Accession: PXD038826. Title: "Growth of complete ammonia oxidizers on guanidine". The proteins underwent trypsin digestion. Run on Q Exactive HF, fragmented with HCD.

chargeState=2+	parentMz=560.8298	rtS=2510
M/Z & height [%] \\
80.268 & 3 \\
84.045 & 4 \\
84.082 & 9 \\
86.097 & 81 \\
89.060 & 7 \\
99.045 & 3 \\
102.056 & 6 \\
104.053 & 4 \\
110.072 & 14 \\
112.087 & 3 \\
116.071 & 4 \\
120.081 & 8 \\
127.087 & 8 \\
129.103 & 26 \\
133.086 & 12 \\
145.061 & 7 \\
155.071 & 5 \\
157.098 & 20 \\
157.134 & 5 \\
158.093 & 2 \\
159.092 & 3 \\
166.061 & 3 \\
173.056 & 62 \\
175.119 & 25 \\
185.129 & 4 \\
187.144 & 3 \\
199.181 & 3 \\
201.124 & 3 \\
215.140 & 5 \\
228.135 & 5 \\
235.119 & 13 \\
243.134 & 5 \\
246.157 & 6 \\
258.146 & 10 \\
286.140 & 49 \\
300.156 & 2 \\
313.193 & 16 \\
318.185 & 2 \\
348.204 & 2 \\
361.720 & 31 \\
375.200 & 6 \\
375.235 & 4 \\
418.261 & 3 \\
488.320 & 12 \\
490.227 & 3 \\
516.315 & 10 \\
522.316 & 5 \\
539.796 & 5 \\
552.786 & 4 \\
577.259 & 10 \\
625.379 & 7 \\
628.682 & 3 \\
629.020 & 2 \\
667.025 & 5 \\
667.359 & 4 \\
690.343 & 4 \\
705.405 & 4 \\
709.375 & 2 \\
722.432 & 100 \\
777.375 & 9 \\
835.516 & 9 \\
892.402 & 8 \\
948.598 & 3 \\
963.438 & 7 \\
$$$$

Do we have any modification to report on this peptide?
Yes. Present: carbamylation on the N-terminus.

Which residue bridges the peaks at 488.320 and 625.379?
Difference 137.059, in line with histidine (H) (residue mass 137.059).

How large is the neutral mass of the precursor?
1119.645 Da, found by subtracting 1.00728 from the m/z and multiplying the difference by 2.

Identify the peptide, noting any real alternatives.
#1 [Carbamyl]-EIIPHLTVR: 0.90

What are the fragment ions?
84.045,imm E-18
86.097,imm L/I
102.056,imm E
110.072,imm H
112.087,imm R-17
145.061,a1
158.093,y1-17
173.056,b1
175.119,y1
187.144,internal LT-28
201.124,internal TV
215.140,internal LT
235.119,internal PH
258.146,a2
286.140,b2
313.193,y5(2+)
348.204,internal IPH
361.720,y6(2+)
375.235,y3
418.261,y7(2+)
488.320,y4
625.379,y5
705.405,y6-17
722.432,y6
835.516,y7
948.598,y8

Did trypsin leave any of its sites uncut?
There are none.